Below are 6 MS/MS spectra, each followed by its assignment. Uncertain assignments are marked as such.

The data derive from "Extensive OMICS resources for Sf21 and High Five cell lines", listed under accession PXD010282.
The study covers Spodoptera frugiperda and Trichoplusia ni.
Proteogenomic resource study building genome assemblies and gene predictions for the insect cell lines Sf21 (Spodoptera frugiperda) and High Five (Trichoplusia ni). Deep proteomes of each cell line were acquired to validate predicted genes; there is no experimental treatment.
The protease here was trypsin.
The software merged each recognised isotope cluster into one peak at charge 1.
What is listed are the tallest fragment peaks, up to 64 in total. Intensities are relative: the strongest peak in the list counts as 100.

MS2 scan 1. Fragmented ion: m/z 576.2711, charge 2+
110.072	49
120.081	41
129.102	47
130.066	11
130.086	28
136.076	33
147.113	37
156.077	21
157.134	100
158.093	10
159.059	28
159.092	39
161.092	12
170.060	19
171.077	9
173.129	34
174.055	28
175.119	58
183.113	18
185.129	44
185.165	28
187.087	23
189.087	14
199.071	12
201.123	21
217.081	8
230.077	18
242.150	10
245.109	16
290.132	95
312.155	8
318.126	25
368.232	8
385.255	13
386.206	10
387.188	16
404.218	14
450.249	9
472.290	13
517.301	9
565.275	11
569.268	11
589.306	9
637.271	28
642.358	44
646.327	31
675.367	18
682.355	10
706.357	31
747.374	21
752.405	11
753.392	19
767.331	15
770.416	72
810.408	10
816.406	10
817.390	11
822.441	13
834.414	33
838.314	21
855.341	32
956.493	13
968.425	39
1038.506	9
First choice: MWQSM[Oxidation]SPLR, 99%
Molecular formula: C49H78N14O14S2
Fragment annotation:
290.132: a2
770.416: y7-CH4SO
175.119: y1
642.358: y6-CH4SO
159.092: imm. W
834.414: y7
706.357: y6
318.126: b2
472.290: y4
385.255: y3
956.493: y8-CH4SO
817.390: y7-NH3
816.406: y7-H2O
158.093: y1-NH3
368.232: y3-NH3

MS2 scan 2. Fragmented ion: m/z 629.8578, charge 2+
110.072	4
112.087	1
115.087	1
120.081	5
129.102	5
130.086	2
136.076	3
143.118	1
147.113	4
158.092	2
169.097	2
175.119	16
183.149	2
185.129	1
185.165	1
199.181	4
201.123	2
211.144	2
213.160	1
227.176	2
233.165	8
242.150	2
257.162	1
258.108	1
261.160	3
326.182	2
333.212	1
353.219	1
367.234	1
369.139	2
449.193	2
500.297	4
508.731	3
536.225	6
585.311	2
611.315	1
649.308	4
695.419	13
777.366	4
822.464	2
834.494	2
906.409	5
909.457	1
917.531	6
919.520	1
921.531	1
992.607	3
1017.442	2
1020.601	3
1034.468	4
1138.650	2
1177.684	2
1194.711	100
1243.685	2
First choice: FIM[Oxidation]RPPQVVR, 90%
Molecular formula: C57H95N17O13S
Fragment annotation:
175.119: y1
695.419: y6
233.165: a2
120.081: imm. F
500.297: b4-CH4SO
261.160: b2
1020.601: b9-CH4SO
834.494: y7-NH3
158.092: y1-NH3
822.464: b7-CH4SO
921.531: b8-CH4SO
112.087: imm. R-NH3
257.162: y2-NH3

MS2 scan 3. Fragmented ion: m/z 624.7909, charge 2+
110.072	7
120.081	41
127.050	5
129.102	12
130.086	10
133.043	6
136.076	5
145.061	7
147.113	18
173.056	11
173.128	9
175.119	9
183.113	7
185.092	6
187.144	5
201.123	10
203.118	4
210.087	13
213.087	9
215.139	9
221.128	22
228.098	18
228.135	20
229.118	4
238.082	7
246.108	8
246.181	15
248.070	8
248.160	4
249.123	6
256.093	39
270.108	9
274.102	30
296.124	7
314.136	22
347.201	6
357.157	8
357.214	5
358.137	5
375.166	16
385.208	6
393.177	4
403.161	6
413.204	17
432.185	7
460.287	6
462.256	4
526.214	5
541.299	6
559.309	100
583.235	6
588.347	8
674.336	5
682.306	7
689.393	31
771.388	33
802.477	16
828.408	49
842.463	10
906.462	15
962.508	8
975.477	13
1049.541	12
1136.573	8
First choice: unknown

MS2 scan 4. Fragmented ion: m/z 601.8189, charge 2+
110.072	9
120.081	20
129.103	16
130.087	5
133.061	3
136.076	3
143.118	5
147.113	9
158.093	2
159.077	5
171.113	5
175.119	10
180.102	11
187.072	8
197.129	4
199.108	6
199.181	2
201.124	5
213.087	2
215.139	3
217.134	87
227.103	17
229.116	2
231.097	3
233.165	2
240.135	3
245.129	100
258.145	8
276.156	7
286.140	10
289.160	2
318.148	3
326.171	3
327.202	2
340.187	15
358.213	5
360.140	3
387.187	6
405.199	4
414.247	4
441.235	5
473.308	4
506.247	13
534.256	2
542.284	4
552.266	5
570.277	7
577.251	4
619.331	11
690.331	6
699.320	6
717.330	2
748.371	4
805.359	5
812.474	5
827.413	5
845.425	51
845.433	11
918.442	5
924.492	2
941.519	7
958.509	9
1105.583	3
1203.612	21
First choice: PFIPELTEEK, 90%
Molecular formula: C56H87N11O18
Fragment annotation:
245.129: b2
217.134: a2
845.425: y7
120.081: imm. F
227.103: int(PE)
129.103: y1-H2O
340.187: int(IPE)
506.247: y4
619.331: y5
147.113: y1
958.509: y8
258.145: y2-H2O
276.156: y2
570.277: int(PELTE)
699.320: int(PELTEE)
387.187: y3-H2O
199.108: int(PE-CO)
130.087: y1-NH3
358.213: b3
827.413: y7-H2O
441.235: int(PELT)
748.371: y6
197.129: int(LT-H2O)
405.199: y3
215.139: int(LT)
1105.583: y9
360.140: int(TEE)
231.097: int(TE)
213.087: int(TE-H2O)

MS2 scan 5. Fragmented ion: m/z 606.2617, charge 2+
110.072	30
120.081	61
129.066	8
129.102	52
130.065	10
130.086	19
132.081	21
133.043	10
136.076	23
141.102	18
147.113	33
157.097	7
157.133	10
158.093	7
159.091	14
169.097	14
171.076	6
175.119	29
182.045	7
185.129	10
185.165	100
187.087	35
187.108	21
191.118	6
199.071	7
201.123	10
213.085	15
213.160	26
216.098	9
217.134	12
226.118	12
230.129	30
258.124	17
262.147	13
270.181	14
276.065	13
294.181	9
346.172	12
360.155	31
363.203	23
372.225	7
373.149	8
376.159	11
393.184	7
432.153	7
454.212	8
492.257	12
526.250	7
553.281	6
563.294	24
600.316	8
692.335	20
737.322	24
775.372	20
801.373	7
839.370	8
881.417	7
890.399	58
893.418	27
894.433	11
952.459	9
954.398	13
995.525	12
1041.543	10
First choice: unassigned

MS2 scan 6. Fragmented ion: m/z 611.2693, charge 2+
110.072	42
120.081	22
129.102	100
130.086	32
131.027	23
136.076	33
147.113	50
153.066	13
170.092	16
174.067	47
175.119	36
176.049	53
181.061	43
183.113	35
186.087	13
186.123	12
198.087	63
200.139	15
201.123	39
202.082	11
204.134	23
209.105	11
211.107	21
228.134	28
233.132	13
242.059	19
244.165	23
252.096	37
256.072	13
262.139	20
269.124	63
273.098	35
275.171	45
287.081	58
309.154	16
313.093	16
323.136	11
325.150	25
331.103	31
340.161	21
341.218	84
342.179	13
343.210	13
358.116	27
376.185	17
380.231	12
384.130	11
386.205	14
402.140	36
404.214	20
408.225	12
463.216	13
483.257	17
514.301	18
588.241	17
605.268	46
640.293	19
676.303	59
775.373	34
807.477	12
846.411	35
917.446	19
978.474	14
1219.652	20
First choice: unknown